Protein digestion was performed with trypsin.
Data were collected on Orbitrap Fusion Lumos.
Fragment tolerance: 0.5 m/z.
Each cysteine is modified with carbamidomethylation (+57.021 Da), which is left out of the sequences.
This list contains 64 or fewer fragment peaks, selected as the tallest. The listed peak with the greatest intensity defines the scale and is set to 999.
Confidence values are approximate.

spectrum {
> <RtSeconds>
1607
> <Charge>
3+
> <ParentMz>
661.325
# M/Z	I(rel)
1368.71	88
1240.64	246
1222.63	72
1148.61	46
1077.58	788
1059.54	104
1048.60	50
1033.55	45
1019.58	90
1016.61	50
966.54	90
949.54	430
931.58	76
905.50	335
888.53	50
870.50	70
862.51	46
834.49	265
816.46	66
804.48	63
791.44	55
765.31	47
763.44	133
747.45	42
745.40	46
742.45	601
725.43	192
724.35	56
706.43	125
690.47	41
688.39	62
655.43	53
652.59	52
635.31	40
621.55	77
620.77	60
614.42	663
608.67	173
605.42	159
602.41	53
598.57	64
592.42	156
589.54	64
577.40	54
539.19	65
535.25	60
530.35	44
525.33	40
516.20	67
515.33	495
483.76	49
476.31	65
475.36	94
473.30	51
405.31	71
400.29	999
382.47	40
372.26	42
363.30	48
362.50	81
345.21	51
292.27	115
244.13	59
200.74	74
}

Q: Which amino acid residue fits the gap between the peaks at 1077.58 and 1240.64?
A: The gap amounts to 163.06; the matching residue is tyrosine (Y) at residue mass 163.06.

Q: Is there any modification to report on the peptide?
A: No.

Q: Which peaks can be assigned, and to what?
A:
mz,ion
400.29,y(4)
200.74,y(4)++
515.33,y(5) +D
614.42,y(6) +V
742.45,y(7) +Q
905.50,y(8) +Y
1033.55,y(9) +Q
1148.61,y(10) +D
292.27,b(2) +KY
405.31,b(3) +L
605.42,b(5) +AE
706.43,b(6) +T
763.44,b(7) +G
834.49,b(8) +A
949.54,b(9) +D
475.36,b(9)++
1077.58,b(10) +Q
1240.64,b(11) +Y
620.77,b(11)++
1368.71,b(12) +Q
724.35,y(7)-H2O
888.53,y(8)-NH3
688.39,b(6)-H2O
816.46,b(8)-H2O
931.58,b(9)-H2O
1059.54,b(10)-H2O
530.35,b(10)-H2O++
1222.63,b(11)-H2O
577.40,a(5)
725.43,y(7)-NH3 or b(13)-H2O++
516.20,y(5) isotope

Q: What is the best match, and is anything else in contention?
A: KYLAETGADQYQVDPAGR 0.99

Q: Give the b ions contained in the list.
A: b2, b3, b5, b6, b7, b8, b9, b10, b11 and b12.

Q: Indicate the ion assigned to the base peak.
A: mz=400.29; ion=y(4); description=the last 4 residues (PAGR), charge 1+

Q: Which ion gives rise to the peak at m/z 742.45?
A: m/z 742.45 represents y(7), namely the last 7 residues (QVDPAGR), charge 1+.

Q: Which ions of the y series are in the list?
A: y4, y5, y6, y7, y8, y9 and y10.